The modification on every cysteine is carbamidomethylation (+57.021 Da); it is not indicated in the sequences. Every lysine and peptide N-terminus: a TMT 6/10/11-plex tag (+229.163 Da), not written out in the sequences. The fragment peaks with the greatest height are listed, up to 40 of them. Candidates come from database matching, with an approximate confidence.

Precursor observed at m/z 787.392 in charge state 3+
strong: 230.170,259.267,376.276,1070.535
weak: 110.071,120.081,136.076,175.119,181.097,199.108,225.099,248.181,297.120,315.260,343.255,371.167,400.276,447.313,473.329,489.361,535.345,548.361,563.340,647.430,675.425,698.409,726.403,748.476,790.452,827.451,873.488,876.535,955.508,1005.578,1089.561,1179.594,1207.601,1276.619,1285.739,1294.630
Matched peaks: 376.276: y1 +K, 489.361: y2 +L, 675.425: y4 +GE, 790.452: y5 +N[Deamidated], 343.255: b1 +I, 400.276: b2 +G, 563.340: b3 +Y, 726.403: b4 +Y, 827.451: b5 +T, 955.508: b6 +Q, 1070.535: b7 +D, 1207.601: b8 +H, 1294.630: b9 +S, 873.488: y6-CH4SO, 1089.561: y8-CH4SO, 1276.619: b9-H2O, 315.260: a1, 535.345: a3, 698.409: a4, 1179.594: a8, 225.099: int HS, 110.071: immonium H, 136.076: immonium Y, 230.170: cleaved tag
Assignment: IGYYTQDHSEM[Oxidation]N[Deamidated]GELK
Assignment confidence: 0.95
Alternatives: none close
Modified residues: oxidation on M11 and deamidation on N12 | Molecular formula: C97[13C]8H160N22[15N]2O35S | Bond coverage: 13 of 15 | Protein match: Uncharacterized ABC transporter ATP-binding protein YfmR (yfmR, O06476) | Location: 383-398 | Taxon: Bacillus subtilis | Residues the ladder does not order: E10-M11, G13-E14

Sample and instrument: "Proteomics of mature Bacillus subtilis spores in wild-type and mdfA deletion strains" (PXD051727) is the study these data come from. Species sampled: Bacillus subtilis PY79. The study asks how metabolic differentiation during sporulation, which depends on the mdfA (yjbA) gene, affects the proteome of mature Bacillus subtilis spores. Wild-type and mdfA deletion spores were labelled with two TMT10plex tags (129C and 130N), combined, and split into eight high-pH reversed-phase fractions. Sample details: strain: PY79; material: mature spores; extract: high pH reversed-phase peptide fraction; fraction: 2. The digestion used trypsin. The instrument was Orbitrap Fusion.